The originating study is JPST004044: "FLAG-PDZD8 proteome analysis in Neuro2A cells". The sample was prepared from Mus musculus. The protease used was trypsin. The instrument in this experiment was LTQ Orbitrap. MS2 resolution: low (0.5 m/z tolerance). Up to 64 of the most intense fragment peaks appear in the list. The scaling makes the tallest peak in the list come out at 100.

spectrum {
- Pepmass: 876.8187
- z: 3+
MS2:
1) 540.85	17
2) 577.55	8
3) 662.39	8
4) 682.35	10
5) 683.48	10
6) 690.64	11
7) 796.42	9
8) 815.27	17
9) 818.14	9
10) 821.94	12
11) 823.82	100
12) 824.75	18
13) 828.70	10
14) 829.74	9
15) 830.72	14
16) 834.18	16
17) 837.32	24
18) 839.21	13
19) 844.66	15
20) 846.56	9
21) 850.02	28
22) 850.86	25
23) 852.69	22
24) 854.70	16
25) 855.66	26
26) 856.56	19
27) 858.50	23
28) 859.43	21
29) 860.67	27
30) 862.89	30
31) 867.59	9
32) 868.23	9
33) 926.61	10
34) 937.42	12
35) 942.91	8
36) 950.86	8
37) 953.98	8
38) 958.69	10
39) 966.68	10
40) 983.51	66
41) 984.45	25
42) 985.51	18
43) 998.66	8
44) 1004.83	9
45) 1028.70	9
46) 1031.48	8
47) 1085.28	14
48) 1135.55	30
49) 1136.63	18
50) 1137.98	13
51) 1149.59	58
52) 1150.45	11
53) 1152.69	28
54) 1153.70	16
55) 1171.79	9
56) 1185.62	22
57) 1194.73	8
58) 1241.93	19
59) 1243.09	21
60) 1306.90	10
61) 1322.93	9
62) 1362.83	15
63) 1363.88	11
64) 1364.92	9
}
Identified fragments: 958.69 (y8); 1152.69 (y10); 1322.93 (y12); 823.82 (y15++); 983.51 (b8); 540.85 (b9++); 682.35 (b12++); 1149.59 (b20++); 1241.93 (b22++); 1135.55 (y10-NH3); 984.45 (b8 13C); 1136.63 (y10-NH3 13C); 1153.70 (y10 13C)
Proposed sequence: [Carbamidomethyl]-NLRLEGQDPLLGLPPRVEIEANK, 20%; NLRLE[Carbamidomethyl]GQDPLLGLPPRVEIEANK, 10%
Observed mass: 2627.434 Da